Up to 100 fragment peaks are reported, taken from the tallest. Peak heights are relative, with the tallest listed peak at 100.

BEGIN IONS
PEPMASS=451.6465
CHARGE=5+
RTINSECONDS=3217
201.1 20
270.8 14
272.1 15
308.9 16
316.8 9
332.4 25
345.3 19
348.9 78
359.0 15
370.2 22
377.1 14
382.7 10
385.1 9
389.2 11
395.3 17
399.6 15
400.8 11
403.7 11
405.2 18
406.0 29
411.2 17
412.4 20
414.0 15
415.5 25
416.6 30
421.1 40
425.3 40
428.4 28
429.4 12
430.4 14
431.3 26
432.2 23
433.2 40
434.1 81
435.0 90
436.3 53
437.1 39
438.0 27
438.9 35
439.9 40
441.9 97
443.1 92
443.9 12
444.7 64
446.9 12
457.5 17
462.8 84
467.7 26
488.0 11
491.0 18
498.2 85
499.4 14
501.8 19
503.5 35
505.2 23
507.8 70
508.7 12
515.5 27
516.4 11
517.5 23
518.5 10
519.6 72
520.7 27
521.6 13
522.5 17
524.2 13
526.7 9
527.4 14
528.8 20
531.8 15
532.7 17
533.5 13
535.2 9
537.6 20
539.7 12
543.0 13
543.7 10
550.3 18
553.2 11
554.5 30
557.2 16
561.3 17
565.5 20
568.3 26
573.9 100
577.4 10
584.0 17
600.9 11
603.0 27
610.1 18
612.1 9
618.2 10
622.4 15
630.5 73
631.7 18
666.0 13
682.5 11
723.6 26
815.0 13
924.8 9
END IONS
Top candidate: [Carbamidomethyl]-NLLNRHEVILADIASHEPR
Reliability: very weak, 25%
Could also be: NLLNRH[Carbamidomethyl]EVILADIASHEPR, very weak, 25%; NLLNRHE[Carbamidomethyl]VILADIASHEPR, very weak, 5%
Peak identities for the leading candidate:
y2 272.1
y6++ 348.9
a3 or y10+++ 370.2
y8++ 462.8
y9++ 498.2
b8++ 517.5
b9++ 573.9
b10++ 630.5
b11++ 666.0
b12++ 723.6

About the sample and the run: Cleaved with trypsin. Fragmentation: CID. Fragment masses are of low resolution, good to about 0.5 m/z.